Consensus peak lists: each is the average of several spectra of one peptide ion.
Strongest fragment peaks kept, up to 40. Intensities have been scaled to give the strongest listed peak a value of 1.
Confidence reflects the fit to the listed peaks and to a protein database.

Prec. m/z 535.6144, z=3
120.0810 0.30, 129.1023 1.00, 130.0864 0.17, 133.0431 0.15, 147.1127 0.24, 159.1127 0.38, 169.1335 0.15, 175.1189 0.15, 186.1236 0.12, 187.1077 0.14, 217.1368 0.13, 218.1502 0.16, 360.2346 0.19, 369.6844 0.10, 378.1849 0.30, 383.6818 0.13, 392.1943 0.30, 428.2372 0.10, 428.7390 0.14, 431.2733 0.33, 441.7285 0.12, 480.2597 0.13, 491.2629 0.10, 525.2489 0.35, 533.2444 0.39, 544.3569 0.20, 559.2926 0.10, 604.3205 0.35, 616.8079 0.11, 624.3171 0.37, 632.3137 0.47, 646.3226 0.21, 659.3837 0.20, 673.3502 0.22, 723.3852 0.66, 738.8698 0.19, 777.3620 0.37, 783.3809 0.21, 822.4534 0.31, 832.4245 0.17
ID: KMLDASHVVVFC(cam)AK
Chance of being right: 99%
Formula: C71H117N19O19S2
Theoretical neutral mass: 1603.8215 Da
Bonds covered: 11 of 13
Protein's organism: Escherichia coli
Order taken from the database: D4-A5, F11-C12
Interpreted peaks:
129.1023  y1-H2O
723.3852  y6
624.3171  y5
525.2489  y4
822.4534  y7
120.0810  imm F
392.1943  b7(2+)
147.1127  y1
673.3502  y12(2+)
783.3809  b7
646.3226  b6
738.8698  y13(2+)
130.0864  y1-NH3
218.1502  y2
133.0431  imm C(cam)
480.2597  y8(2+)
383.6818  b7-NH3(2+)
441.7285  b8(2+)
616.8079  y11(2+)
559.2926  b5
491.2629  b9(2+)

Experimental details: The analysed material came from Escherichia coli. Fragmentation | HCD.